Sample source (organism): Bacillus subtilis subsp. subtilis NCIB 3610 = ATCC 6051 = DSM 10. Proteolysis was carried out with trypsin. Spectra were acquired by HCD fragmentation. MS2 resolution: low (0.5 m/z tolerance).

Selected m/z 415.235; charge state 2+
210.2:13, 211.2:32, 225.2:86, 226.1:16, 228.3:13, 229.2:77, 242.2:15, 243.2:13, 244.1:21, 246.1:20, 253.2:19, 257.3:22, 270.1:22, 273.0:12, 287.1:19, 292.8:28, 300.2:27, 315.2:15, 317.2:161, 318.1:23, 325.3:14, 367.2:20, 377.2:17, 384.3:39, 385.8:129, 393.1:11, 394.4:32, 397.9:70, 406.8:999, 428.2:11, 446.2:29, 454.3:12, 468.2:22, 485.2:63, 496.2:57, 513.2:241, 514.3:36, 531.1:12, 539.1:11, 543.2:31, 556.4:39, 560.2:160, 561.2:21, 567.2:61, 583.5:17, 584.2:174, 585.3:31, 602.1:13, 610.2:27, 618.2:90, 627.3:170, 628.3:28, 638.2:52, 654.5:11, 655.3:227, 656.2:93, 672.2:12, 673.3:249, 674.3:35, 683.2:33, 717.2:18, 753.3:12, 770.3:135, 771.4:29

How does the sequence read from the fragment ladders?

The precursor at m/z 415.235 with charge 2+ has a neutral mass of 828.455 Da.

Starting from water plus a proton (19.018), the y series reads from the C-terminus:
y 317.2: +298.2 = an unassigned stretch
y 446.2: +129.0 = E
y 560.2: +114.0 = N
y 673.3: +113.1 = L/I
End of the y ladder to MH+: 156.2 = R

b fragments, read from the N-terminus, starting with one proton (1.007):
b2 270.1: +269.1 = perhaps L/I + R (order unknown)
b3 384.3: +114.2 = N
b4 513.2: +128.9 = E
b5 584.2: +71.0 = A
b6 655.3: +71.1 = A
The last b ion falls 156.2 short of MH+ minus water, which corresponds to R

Assigned peptide RINEAAR, theoretical mass 828.457 Da. The steps do not tell L from I, so the letters chosen there are not shown by the ladders.

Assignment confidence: confident
Peaks accounted for: 673.3 y6, 513.2 b4, 655.3 b6, 584.2 b5, 627.3 a6, 317.2 y3, 560.2 y5, 485.2 a4, 567.2 b5-NH3, 496.2 b4-NH3, 638.2 b6-NH3, 384.3 b3, 514.3 b4 isotope, 674.3 y6 isotope, 585.3 b5 isotope, 543.2 y5-NH3, 446.2 y4, 300.2 y3-NH3, 270.1 b2, 561.2 y5 isotope, 367.2 b3-NH3